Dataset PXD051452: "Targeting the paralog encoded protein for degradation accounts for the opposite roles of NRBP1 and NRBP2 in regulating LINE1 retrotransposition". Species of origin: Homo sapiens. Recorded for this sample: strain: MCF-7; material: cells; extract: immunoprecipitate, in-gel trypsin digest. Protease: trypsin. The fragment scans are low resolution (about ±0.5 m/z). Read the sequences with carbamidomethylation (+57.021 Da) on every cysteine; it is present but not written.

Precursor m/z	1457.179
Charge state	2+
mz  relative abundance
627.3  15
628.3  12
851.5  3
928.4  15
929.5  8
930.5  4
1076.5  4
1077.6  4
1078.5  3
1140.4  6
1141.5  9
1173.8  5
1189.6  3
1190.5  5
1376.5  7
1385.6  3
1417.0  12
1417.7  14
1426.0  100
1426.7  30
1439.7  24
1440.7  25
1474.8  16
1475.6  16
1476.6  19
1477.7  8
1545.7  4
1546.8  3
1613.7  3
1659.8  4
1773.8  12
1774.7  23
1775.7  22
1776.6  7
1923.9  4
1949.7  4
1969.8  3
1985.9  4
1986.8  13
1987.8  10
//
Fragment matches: 627.3 is b(5), 851.5 is y(7), 928.4 is b(8), 929.5 is b(8) isotope, 1140.4 is y(10), 1189.6 is b(10), 1439.7 is y(13), 1440.7 is y(13) isotope, 1474.8 is b(13), 1475.6 is b(13) isotope, 1545.7 is b(14), 1546.8 is b(14) isotope, 1773.8 is b(16), 1985.9 is y(18)
Proposed sequence: RLLEDGEDFNLGDALDSSN(deam)SM(ox)QTIQK
Probability correct: 50%
Runners-up: RLLEDGEDFNLGDALDSSNSM(ox)QTIQ(deam)K (15%); RLLEDGEDFNLGDALDSSNSM(ox)Q(deam)TIQK (15%); another sequence or form (20%)
The peaks do not settle the modification site.
Neutral mass: 2912.343 Da